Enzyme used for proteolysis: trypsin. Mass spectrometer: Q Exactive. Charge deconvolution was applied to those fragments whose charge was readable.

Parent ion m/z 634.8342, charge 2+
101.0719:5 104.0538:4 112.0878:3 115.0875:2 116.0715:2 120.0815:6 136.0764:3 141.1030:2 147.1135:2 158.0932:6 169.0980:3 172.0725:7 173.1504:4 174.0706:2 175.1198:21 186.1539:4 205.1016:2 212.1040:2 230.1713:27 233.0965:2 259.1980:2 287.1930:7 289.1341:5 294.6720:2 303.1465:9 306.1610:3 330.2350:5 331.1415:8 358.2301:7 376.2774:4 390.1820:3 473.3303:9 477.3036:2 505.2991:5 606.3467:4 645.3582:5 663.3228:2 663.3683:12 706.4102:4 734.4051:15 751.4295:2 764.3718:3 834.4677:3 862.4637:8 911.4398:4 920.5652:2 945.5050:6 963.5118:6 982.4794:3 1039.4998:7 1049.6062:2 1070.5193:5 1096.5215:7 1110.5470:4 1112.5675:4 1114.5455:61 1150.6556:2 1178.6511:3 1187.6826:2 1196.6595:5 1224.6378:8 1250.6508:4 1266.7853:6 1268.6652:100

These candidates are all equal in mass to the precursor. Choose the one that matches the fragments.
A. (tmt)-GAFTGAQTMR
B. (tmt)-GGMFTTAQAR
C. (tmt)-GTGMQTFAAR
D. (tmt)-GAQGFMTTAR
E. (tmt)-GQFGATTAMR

Candidate A: (tmt)-GAFTGAQTMR. Looking at matched b and y ions, we get 14 for A, 3 for B, 3 for C, 5 for D and 5 for E.

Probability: 99%
Explained peaks: 1268.6652 prec; 230.1713 intact tag; 175.1198 y1; 734.4051 b6; 663.3683 b5; 862.4637 b7; 358.2301 b2; 287.1930 b1; 945.5050 b8-H2O; 158.0932 y1-NH3; 120.0815 immonium F; 963.5118 b8; 505.2991 b3; 289.1341 y2-NH3; 101.0719 immonium Q; 645.3582 b5-H2O; 330.2350 a2; 104.0538 immonium M; 706.4102 a6; 606.3467 b4; 911.4398 y8; 112.0878 immonium R-NH3; 764.3718 y7; 982.4794 y9; 306.1610 y2; 834.4677 a7; 390.1820 y3-NH3; 663.3228 y6; 477.3036 a3; 259.1980 a1